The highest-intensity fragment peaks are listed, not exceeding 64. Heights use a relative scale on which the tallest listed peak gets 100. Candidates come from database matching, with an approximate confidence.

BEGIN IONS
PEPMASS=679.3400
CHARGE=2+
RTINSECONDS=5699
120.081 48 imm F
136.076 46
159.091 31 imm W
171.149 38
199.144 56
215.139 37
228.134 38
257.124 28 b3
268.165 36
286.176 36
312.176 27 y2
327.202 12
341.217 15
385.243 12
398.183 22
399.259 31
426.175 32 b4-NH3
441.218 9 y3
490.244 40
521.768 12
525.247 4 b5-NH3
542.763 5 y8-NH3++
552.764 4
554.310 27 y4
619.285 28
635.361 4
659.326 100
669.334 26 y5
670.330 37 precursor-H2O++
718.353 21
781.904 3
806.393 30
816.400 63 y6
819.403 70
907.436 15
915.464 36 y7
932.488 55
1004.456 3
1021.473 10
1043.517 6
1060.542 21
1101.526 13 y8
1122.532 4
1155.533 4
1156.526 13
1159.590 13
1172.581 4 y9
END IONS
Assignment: QGAWVFDIEHR (confidence 0.99)
Modified residues: none | Molecular formula: C62H88N18O17 | Monoisotopic mass: 1356.6575 Da | Precursor mass error: +5.9 ppm | Explained intensity: 32% | Source protein: Putative serine protease K12H4.7 (K12H4.7, P34528) | Location: 124-134 | Protein's organism: Caenorhabditis elegans
Looks chimeric with: VVVQLTVEPMSR, charge 2, m/z 679.38; its peaks: b2 at 199.144 | y4 at 490.244 | y5 at 619.285 | y6 at 718.353 | y7 at 819.403 | y8 at 932.488 | y9 at 1060.542

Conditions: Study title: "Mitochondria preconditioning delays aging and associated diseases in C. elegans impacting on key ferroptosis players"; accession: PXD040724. Organism of origin: Caenorhabditis elegans. The study asks whether mild iron depletion, through frataxin silencing or the iron chelator bipyridine, protects C. elegans against hypoxia-, age- and proteotoxicity-induced neuromuscular decline, possibly by counteracting ferroptosis. Proteomics of worm lysates was used to examine the mechanism. The sample: material: whole worms; extract: tryptic digest of worm lysate. The digest was prepared with trypsin. For these measurements the instrument was Q Exactive.